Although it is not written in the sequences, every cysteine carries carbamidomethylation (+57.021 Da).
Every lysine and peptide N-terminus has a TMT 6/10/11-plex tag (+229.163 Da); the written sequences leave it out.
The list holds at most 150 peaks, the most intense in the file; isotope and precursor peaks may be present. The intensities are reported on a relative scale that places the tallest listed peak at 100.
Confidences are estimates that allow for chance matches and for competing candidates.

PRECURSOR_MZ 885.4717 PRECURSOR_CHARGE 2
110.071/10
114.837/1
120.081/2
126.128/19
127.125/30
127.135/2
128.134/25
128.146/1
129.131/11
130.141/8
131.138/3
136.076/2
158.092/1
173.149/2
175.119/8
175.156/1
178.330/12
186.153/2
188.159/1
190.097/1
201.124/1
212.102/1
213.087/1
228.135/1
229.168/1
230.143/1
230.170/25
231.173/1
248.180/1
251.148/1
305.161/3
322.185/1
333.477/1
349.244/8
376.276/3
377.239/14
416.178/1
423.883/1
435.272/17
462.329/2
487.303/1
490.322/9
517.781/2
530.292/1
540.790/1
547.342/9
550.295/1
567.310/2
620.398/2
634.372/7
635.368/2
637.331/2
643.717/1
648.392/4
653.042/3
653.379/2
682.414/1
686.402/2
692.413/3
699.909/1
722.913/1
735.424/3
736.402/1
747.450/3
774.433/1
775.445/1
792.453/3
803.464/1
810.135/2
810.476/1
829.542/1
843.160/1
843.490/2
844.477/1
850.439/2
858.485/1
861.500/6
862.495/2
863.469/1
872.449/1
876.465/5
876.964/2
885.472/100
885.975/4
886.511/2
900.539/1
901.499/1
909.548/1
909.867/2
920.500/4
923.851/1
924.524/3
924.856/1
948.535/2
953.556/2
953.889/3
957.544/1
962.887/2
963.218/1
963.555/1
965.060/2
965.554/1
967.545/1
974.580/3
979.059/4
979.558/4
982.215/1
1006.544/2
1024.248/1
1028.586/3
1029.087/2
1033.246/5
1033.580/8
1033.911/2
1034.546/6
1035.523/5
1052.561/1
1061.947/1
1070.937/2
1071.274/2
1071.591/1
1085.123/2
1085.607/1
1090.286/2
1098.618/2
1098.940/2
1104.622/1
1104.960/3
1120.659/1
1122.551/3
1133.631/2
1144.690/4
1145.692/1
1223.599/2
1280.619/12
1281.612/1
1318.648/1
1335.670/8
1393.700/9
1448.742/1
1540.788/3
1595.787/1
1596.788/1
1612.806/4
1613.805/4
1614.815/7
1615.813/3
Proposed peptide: FLGTSGQNVSDIFR (confidence 99%)
Molecular formula: C76[13C]4H125N20[15N]O24
Precursor error: -1.3 ppm
Matched intensity: 64%
Backbone bonds with an ion: 13 of 13
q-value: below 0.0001
Protein match: DNA polymerase delta subunit 2 (POLD2, P49005)
Location: 341-354
Taxon: Homo sapiens
Neutral mass: 1768.929 Da
Residues whose order the peaks leave open: none
Fragment annotation:
mz,ion
885.472,p^2+
127.125,reporter
230.170,cleaved tag
128.134,reporter
126.128,reporter
435.272,y3
377.239,b1
1280.619,y12
129.131,reporter
1393.700,y13
490.322,b2
547.342,b3
1335.670,b11
130.141,reporter
175.119,y1
349.244,a1
1034.546,b8
1035.523,y9
876.465,p-18^2+
648.392,b4
920.500,b7
885.975,p^2+ isotope
792.453,b6
305.161,y2-17
1122.551,y10
131.138,reporter
735.424,b5
462.329,a2
1223.599,y11
637.331,y5
620.398,a4
876.964,p-18^2+ isotope
1133.631,b9
120.081,imm. F
850.439,y7
127.135,reporter
1006.544,a8
322.185,y2
1318.648,b11-17
231.173,cleaved tag isotope
1448.742,b12
1281.612,y12 isotope
550.295,y4
774.433,b6-18
736.402,y6
416.178,internal NVSD
158.092,y1-17

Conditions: Organism: Homo sapiens. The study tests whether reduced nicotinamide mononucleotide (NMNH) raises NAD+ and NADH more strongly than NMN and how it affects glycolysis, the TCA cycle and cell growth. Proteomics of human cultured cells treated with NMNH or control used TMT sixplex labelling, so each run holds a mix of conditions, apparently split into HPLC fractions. The sample: material: cultured cells. Digest: trypsin. Instrument: Orbitrap Fusion Lumos (fragmentation by HCD).